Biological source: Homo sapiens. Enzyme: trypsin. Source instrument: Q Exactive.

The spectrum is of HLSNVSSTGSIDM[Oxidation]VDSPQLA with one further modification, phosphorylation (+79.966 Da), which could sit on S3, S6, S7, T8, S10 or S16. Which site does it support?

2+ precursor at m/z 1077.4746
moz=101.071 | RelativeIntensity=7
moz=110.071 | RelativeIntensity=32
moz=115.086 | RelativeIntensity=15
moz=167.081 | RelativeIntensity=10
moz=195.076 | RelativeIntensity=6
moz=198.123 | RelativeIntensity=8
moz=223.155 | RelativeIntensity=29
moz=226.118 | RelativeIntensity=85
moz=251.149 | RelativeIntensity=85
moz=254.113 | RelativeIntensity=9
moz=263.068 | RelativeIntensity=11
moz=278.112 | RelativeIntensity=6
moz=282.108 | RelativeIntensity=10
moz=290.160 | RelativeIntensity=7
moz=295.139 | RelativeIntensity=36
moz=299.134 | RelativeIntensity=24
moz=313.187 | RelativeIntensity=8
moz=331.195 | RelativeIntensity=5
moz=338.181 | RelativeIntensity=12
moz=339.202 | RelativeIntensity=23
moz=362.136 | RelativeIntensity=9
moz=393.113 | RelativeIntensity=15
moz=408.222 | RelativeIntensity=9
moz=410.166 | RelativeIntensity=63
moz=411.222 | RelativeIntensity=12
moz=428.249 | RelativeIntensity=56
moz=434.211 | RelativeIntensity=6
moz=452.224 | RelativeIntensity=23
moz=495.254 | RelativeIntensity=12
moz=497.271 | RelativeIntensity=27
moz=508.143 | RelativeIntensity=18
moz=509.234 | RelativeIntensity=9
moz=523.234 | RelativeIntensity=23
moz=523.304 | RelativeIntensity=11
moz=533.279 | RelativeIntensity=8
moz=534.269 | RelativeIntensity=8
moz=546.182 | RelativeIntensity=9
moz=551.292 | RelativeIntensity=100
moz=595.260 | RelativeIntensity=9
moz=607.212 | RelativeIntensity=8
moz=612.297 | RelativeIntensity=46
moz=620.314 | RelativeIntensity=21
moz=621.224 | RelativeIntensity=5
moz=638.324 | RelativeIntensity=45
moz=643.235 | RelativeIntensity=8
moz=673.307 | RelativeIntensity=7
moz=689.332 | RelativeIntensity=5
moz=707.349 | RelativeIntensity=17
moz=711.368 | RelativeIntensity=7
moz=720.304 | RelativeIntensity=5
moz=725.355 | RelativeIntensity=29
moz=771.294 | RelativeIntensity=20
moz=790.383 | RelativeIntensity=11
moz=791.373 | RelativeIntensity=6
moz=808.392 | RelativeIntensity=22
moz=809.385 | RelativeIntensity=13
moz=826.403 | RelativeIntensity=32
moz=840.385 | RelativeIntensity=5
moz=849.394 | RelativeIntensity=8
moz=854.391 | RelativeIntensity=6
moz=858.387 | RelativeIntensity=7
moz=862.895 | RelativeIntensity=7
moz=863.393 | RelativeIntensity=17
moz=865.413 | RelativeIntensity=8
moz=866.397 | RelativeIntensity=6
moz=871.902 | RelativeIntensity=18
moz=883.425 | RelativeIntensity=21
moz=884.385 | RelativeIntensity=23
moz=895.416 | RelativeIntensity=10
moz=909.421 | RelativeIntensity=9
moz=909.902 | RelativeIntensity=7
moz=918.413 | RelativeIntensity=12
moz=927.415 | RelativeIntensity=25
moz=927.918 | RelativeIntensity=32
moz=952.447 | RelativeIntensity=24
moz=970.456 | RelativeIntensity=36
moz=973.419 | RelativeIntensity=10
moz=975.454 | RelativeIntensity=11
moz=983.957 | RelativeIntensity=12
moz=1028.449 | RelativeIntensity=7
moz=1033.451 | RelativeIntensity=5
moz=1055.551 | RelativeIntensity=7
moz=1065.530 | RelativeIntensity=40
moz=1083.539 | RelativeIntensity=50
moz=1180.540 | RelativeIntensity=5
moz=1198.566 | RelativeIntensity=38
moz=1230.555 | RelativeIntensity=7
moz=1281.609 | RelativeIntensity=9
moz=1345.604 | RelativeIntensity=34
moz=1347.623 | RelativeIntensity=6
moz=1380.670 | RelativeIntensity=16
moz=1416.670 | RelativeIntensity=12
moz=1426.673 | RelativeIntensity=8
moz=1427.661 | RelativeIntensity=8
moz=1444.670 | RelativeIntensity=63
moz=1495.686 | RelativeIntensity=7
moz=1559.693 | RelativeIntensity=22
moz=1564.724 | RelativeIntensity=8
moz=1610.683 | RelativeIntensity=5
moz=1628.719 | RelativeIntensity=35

Evidence: b11 at 1083.539, b12 at 1198.566 and b14 at 1444.670. Fits S16. Does not fit S10. Modification at S16 explains b11 at 1083.539, b12 at 1198.566 and b14 at 1444.670; modification at T8 does not. S16 accounts for b11 at 1083.539, b12 at 1198.566 and b14 at 1444.670, which S7 cannot do. Localized to S16: HLSNVSSTGSIDM[Oxidation]VDS[Phospho]PQLA.

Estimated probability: 99%
Fragment matches:
ion	m/z
y3 +QLA	331.195
y4 +P	428.249
b2 +HL	251.149
b3 +S	338.181
b4 +N	452.224
b5 +V	551.292
b6 +S	638.324
b7 +S	725.355
b8 +T	826.403
b9 +G	883.425
b10 +S	970.456
b11 +I	1083.539
b12 +D	1198.566
b13 +M[Oxidation]	1345.604
b13^2	673.307
b14 +V	1444.670
b15 +D	1559.693
y3-18	313.187
y4-17	411.222
y5-98	497.271
y6-98	612.297
y7-98	711.368
y9-98	973.419
y12-98	1230.555
b4-18	434.211
b5-18	533.279
b5-17	534.269
b6-18	620.314
b7-18	707.349
b8-18	808.392
b8-17	809.385
b9-18	865.413
b9-17	866.397
b10-18	952.447
b11-18	1065.530
b13-64	1281.609
b14-64	1380.670
b16-98	1628.719
b17-98^2	863.393
b18-98^2	927.415
b19-98^2	983.957
a2	223.155
a11	1055.551
a14	1416.670
PQ-28 internal	198.123
PQ internal	226.118
DM[Oxidation] internal	263.068
PQL internal	339.202
DM[Oxidation]V internal	362.136
S[Phospho]PQ internal	393.113
DS[Phospho]PQ internal	508.143
immonium Q	101.071
immonium H	110.071
b18-98^2+i	927.918